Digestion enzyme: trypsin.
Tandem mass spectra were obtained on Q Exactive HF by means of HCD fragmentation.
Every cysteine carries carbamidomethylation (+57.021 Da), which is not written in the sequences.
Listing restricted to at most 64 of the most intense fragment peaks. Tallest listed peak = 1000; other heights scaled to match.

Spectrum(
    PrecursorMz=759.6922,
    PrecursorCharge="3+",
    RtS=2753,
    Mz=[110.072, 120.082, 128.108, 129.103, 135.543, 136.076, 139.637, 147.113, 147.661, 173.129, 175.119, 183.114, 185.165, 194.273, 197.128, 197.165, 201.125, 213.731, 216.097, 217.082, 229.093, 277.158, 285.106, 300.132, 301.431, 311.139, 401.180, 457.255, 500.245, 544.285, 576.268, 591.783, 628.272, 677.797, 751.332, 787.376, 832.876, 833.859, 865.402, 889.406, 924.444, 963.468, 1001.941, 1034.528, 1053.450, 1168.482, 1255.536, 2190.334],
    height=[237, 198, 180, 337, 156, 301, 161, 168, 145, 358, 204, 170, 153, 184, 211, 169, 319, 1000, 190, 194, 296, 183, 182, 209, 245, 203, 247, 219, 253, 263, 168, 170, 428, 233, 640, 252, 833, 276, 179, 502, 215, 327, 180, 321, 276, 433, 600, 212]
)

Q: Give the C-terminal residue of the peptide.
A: It is arginine (R).

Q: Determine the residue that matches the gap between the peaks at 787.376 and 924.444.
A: The gap equals 137.068 and corresponds to histidine (H), which has a residue mass of 137.059.

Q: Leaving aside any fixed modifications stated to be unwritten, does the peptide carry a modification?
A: Yes, the peptide has deamidation on N11.

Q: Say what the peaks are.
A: 175.119 = y1 +R, 457.255 = y4 +PGQ, 544.285 = y5 +S, 787.376 = y7 +NE, 924.444 = y8 +H, 1053.450 = y9 +E, 1168.482 = y10 +N(deam), 1255.536 = y11 +S, 628.272 = y11^2, 677.797 = y12^2 +V, 751.332 = y13^2 +F, 832.876 = y14^2 +Y, 889.406 = y15^2 +L, 201.125 = b2 +VT, 500.245 = b5 +NNA, 183.114 = b2-H2O, 173.129 = a2, 216.097 = internal-TN, 217.082 = internal-ES, 229.093 = internal-NN, 300.132 = internal-NNA, 311.139 = internal-YF, 401.180 = internal-TNNA, 110.072 = imm(H), 120.082 = imm(F), 136.076 = imm(Y)

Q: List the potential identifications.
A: VTNNALYFVSN(deam)EHNESPGQR [probable]